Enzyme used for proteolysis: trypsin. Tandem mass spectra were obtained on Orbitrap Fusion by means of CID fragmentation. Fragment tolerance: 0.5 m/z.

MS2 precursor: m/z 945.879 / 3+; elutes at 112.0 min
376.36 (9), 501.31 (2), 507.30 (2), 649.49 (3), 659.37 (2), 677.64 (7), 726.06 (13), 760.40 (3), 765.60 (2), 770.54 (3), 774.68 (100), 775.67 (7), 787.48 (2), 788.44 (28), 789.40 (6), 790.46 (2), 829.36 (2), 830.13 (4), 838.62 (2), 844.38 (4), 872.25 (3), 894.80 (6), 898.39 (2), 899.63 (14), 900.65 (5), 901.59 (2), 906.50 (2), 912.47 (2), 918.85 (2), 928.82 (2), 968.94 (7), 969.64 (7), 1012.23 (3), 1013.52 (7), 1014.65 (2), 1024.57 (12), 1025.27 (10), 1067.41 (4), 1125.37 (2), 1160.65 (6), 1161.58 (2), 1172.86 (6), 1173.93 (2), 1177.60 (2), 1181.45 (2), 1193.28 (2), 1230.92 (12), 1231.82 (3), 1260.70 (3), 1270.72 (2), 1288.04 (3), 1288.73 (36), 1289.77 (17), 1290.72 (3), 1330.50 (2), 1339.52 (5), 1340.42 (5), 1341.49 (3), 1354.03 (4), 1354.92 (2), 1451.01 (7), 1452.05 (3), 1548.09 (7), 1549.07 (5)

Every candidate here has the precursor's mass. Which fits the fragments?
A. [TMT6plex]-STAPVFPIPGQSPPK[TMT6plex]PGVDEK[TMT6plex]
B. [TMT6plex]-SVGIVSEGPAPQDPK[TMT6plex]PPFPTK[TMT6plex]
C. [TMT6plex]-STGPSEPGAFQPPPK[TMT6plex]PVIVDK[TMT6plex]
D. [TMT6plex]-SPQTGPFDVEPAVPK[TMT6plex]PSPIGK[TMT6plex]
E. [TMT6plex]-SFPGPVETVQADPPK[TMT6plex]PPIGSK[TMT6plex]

The answer is C.

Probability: 99%
Fragment matches: 376.36 = y1, 726.06 = y9(2+), 770.54 = b6-H2O, 774.68 = y10(2+), 788.44 = b6, 789.40 = b6 M+1, 838.62 = y11(2+), 899.63 = y6, 900.65 = y6 M+1, 1013.52 = b9, 1014.65 = b9 M+1, 1024.57 = y15(2+), 1067.41 = b17(2+), 1160.65 = b10, 1161.58 = b10 M+1, 1181.45 = y18(2+), 1230.92 = b20(2+), 1288.73 = b11, 1289.77 = b11 M+1, 1354.03 = y8, 1354.92 = y8 M+1, 1451.01 = y9, 1452.05 = y9 M+1, 1548.09 = y10, 1549.07 = y10 M+1